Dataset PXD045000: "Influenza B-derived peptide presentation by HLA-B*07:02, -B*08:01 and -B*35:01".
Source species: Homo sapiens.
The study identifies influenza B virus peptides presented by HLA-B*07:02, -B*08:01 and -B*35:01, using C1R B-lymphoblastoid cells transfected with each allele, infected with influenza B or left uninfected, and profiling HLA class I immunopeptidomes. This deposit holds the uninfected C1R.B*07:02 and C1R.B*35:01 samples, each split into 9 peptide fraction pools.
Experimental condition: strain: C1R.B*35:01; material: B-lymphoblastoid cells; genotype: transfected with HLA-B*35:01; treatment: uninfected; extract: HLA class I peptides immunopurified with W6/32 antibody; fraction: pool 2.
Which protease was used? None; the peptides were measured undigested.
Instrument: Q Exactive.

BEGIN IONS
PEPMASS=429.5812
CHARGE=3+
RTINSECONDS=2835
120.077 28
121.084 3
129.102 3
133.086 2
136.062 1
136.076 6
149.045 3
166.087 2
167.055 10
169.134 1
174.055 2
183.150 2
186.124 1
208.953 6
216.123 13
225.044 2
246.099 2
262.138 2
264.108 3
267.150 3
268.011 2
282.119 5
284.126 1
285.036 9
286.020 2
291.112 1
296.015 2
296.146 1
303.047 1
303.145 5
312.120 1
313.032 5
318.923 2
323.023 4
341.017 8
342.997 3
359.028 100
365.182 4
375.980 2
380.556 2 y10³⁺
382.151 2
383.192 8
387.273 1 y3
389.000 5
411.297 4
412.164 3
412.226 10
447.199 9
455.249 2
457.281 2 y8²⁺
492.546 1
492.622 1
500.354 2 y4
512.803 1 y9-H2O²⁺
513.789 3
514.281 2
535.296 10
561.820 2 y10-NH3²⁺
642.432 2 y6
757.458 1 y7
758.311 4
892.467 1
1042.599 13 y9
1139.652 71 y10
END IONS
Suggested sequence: FPERDAAIRVL, very strong, 99%
Modified residues: none
Formula: C58H95N17O16
Theoretical neutral mass: 1285.7143 Da
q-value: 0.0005
Protein's organism: Homo sapiens
Observed mass: 1285.722 Da